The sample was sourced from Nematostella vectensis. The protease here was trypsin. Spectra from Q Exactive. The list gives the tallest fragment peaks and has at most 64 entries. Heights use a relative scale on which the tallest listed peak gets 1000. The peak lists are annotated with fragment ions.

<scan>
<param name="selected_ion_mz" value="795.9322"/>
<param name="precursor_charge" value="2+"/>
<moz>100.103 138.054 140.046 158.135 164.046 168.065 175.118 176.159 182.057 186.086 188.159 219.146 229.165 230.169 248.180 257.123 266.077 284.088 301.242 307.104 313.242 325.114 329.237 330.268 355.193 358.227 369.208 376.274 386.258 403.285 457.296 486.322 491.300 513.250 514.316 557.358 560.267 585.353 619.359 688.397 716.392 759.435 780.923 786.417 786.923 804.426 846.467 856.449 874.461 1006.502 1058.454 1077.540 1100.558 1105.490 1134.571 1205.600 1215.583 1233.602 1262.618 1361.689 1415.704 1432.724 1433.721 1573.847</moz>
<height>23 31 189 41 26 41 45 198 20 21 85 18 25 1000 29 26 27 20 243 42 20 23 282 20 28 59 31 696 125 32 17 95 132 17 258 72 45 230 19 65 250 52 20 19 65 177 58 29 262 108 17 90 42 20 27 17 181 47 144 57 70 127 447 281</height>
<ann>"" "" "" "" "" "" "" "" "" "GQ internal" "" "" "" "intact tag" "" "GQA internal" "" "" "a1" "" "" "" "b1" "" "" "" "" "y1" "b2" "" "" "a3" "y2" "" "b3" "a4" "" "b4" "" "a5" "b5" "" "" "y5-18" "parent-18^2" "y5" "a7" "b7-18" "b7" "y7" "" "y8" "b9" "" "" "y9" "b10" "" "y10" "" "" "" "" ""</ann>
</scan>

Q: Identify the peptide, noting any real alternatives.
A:
1) (tmt)-VGQAMASPEDK(tmt)	0.99

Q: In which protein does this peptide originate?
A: Dolichyl-diphosphooligosaccharide--protein glycosyltransferase subunit STT3A (NEMVEDRAFT_v1g180767, A7RQD2), residues 565 to 575.

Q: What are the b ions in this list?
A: b1, b2, b3, b4, b5, b7, b9 and b10.

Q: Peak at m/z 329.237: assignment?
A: The peak at m/z 329.237 belongs to b1, i.e. the first residue (V), charge 1+.